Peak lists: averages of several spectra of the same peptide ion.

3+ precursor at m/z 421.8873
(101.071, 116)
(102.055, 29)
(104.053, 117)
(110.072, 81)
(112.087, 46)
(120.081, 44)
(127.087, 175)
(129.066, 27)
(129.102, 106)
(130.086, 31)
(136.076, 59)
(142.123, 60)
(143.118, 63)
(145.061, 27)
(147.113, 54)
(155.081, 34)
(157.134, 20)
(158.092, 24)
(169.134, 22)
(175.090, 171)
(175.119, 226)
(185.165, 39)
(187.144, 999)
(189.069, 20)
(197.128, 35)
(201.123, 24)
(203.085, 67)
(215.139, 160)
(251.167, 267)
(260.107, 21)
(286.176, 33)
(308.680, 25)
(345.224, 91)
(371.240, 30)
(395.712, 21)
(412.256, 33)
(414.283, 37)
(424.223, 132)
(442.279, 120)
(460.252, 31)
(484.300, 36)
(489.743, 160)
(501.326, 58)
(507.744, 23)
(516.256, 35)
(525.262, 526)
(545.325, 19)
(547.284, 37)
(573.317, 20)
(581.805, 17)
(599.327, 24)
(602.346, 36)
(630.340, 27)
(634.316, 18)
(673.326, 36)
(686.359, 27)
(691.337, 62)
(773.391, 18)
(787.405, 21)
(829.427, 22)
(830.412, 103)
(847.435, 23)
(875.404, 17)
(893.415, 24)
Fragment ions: none made
Peptide candidates: unknown

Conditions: Species: Escherichia coli. The experiment used HCD for fragmentation.